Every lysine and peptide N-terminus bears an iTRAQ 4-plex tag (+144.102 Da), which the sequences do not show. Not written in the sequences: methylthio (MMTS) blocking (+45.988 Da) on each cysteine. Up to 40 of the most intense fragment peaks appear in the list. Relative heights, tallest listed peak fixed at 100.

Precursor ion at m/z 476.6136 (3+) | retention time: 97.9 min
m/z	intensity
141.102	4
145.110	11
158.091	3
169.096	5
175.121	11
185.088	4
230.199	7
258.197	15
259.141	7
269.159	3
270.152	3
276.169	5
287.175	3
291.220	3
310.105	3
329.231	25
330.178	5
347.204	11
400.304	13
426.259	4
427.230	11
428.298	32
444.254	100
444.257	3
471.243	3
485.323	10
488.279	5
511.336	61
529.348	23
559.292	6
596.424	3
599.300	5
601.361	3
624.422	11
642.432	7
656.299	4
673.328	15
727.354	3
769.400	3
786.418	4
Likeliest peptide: IAVTLLNDPATR, 99%
Mods: only the fixed ones
Theoretical neutral mass: 1426.8266 Da
Cleavages seen: 11 of 11
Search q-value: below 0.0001
Protein match: Probable inorganic carbon transporter subunit DabA (dabA, B5ERS0)
Protein positions: 550-561
Species: Acidithiobacillus ferrooxidans
Observed mass: 1426.819 Da
Order not fixed by the main ion series: none
Annotated peaks: 141.102 internal-PA-CO | 145.110 whole tag | 158.091 y1-NH3 | 169.096 internal-PA | 175.121 y1 | 230.199 a1 | 258.197 b1 | 259.141 y2-NH3 | 276.169 y2 | 329.231 b2 | 330.178 y3-NH3 | 347.204 y3 | 400.304 a3 | 427.230 y4-NH3 | 428.298 b3 | 444.257 y4 | 511.336 b4-H2O | 529.348 b4 | 559.292 y5 | 624.422 b5-H2O | 642.432 b5 | 656.299 y6-NH3 | 673.328 y6 | 786.418 y7

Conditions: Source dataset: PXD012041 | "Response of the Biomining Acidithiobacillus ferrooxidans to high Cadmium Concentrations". This one is from Acidithiobacillus ferrooxidans ATCC 53993. Conditions of this sample: strain: ATCC 53993; material: cells; itraq mix: control (114), adapted to 100 mM CdSO4 (115), 60 min shock in 75 mM CdSO4 (116). The proteins underwent trypsin digestion. The instrument was TripleTOF 5600.